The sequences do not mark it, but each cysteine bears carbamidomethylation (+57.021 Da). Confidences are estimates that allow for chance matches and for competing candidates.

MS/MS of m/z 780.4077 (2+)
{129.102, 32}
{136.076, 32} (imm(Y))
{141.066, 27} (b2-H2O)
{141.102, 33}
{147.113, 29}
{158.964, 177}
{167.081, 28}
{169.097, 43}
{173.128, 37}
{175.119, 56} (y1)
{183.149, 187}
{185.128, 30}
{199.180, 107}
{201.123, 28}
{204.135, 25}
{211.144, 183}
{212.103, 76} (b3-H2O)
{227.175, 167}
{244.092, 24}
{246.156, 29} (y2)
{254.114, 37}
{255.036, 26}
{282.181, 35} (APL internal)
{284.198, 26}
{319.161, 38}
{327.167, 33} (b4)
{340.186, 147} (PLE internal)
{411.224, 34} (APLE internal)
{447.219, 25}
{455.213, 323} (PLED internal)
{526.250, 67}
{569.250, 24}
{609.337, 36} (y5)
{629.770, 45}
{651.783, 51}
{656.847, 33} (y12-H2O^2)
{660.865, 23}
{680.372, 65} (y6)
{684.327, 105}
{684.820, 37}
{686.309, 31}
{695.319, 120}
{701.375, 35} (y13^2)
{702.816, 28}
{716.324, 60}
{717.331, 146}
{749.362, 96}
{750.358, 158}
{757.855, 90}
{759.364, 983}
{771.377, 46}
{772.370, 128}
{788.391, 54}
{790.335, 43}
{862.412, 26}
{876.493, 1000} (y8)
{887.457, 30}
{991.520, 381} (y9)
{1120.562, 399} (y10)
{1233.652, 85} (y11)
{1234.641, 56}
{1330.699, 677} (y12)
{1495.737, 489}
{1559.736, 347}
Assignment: ASAPLEDPVASYIAR
Reliability: 0.99
Chemical formula: C69H110N18O23 | Calculated monoisotopic mass: 1558.7991 Da | Matched intensity: 43% | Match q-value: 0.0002 | Taxon: Nitrososphaera viennensis | Measured neutral mass: 1558.801 Da

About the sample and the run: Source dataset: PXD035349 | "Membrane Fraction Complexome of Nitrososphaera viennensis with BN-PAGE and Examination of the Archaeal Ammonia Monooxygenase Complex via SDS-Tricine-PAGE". Sample: Nitrososphaera viennensis EN76. The sample: strain: EN76; material: membrane fraction; medium: freshwater medium with ammonium chloride and pyruvate; setting: continuous bioreactor culture; extract: n-dodecyl-beta-D-maltoside solubilised membrane proteins, gel bands. Proteolysis was carried out with trypsin. The instrument in this experiment was Q Exactive HF. These are deconvoluted peaks, so an ion of higher charge, the precursor included, can appear at its 1+ m/z.